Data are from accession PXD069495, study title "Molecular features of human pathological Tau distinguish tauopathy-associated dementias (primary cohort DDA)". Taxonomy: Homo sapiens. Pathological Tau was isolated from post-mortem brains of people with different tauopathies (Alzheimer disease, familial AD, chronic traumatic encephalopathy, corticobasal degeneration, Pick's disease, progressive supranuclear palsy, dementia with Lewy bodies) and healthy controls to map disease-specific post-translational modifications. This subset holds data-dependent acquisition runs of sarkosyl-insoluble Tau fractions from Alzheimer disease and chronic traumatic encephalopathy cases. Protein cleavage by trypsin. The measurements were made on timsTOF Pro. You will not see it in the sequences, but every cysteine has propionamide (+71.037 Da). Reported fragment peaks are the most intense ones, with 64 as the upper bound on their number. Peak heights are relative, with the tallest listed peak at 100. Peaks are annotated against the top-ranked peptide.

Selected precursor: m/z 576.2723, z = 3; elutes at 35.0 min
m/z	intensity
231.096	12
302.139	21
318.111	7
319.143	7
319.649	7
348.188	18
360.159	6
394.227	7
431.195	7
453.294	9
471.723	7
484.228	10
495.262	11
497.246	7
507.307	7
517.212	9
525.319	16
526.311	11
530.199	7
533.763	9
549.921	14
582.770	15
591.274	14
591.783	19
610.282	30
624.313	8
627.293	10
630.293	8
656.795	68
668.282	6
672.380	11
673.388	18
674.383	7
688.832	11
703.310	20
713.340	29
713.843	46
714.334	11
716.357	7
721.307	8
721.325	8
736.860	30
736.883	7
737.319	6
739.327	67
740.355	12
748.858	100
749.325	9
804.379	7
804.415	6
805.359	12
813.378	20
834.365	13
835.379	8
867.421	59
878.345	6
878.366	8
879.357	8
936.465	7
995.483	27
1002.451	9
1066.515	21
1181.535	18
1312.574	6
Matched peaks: 348.188 (y3 +NSK) | 495.262 (y4 +F) | 610.282 (y5 +D) | 739.327 (y6 +E) | 867.421 (y7 +K) | 995.483 (y8 +Q) | 1066.515 (y9 +A) | 533.763 (y9++) | 1181.535 (y10 +D) | 591.274 (y10++) | 1312.574 (y11 +M) | 656.795 (y11++) | 713.340 (y12++ +L) | 748.858 (y13++ +A) | 813.378 (y14++ +E) | 231.096 (b2 +TE) | 302.139 (b3 +A) | 721.307 (y6-H2O) | 582.770 (y10-NH3++) | 804.379 (y14-H2O++) | 318.111 (int. MDA) | 360.159 (int. LMD) | 431.195 (int. ALMD) | 713.843 (y12++ iso1)
Call: TEALMDAQKEDFNSK (very high, 99%)
Formula: C72H115N19O28S
Explained intensity: 61%
Order taken from the database: N13-K15